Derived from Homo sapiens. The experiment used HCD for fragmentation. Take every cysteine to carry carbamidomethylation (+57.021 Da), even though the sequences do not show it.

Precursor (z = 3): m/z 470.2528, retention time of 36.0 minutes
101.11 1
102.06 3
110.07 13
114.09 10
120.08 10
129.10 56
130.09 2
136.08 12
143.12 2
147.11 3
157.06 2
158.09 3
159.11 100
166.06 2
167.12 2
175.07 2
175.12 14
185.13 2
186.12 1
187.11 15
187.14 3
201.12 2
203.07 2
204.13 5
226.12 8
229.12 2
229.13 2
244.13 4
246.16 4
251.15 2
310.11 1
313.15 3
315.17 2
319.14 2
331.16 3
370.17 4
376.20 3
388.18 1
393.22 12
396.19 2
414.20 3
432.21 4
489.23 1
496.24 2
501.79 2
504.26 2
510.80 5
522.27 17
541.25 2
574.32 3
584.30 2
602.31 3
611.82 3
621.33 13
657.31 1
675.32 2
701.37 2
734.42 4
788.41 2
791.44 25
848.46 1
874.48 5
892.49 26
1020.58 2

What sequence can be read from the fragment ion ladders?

Precursor m/z 470.2528, charge 3+, neutral mass 1407.737 Da.

The y ladder begins at 19.018 (water plus a proton) and is read from the C-terminus:
y1 175.12: +156.10 = R
y2 246.16: +71.04 = A
y3 393.22: +147.06 = F
y4 522.27: +129.05 = E
y5 621.33: +99.06 = V
y6 734.42: +113.09 = L/I
y7 791.44: +57.02 = G
y8 892.49: +101.05 = T
y9 1020.58: +128.09 = K
Step from the final y ion to the whole peptide (MH+): 388.16 = an unassigned stretch

b series (read from the N-terminus; start 1.007, a proton):
b2 187.11: +186.10 = a gap that could be S + V
b ion 675.32: +488.21 = an unassigned stretch
b ion 788.41: +113.09 = L/I

b 187.11 plus y 1020.58 differs from the neutral mass plus two protons by 202.06 = a gap that could be A + M, or D + S

Partial sequence: [186.10][202.06]KTGLVEFAR. L is written for L/I.

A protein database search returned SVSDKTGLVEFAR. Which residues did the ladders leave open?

The gap of 186.10 is SV, calculated 186.100.
The gap of 202.06 is SD, calculated 202.059.
Calculated mass 1407.736 Da; observed 1407.737 Da.

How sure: 99%
Peak annotations:
101.11 immonium K
102.06 immonium E
120.08 immonium F
158.09 y1-NH3
159.11 a2
175.07 internal SD-CO
175.12 y1
187.11 b2
201.12 internal VE-CO
203.07 internal SD
229.12 internal VE
229.13 y2-NH3
244.13 internal DK
246.16 y2
313.15 internal SDK-H2O
331.16 internal SDK
376.20 y3-NH3
393.22 y3
432.21 internal SDKT
501.79 y9-H2O^2
504.26 y4-H2O
510.80 y9^2
522.27 y4
611.82 y11^2
621.33 y5
657.31 b7-H2O
675.32 b7
734.42 y6
788.41 b8
791.44 y7
874.48 y8-H2O
892.49 y8
1020.58 y9